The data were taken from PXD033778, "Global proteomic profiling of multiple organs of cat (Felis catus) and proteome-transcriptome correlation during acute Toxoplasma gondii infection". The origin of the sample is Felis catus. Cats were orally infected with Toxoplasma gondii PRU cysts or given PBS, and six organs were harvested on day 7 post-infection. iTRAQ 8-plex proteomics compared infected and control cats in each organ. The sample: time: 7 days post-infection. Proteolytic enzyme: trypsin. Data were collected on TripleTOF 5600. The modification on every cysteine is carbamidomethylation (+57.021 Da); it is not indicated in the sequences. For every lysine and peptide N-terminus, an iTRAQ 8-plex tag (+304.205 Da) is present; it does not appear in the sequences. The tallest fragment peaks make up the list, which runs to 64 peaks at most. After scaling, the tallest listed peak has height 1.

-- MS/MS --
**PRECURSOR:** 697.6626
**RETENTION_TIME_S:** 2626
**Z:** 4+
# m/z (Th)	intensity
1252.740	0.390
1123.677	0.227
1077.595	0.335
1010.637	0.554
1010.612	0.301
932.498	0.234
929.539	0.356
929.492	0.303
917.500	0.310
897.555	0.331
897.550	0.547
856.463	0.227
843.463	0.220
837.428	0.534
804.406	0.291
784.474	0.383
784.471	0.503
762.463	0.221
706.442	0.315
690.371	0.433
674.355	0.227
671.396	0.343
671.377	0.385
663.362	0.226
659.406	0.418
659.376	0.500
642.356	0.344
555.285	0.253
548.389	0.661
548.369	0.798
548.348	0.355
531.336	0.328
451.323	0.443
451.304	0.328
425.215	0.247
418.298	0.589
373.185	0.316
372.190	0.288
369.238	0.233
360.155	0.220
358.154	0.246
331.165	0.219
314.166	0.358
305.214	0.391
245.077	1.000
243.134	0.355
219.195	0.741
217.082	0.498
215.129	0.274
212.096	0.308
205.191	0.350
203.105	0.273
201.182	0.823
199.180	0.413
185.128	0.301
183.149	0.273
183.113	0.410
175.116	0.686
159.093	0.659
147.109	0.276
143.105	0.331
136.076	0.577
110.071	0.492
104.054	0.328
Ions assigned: 451.323 (y1); 548.369 (y2); 671.377 (b4); 784.471 (b5); 897.550 (b6); 1010.637 (b7); 1252.740 (b9); 531.336 (y2-NH3); 110.071 (imm(H)); 305.214 (whole tag)
Peptide: HGTALILLEAQAATGFILDPK (very likely, 90%)
Chemical formula: C114[13C]14H211N31[15N]2O35 | Error: +2.0 ppm | Cleavages seen: 7 of 20 | From protein: Epiplakin 1 (EPPK1, A0ABI7VST6)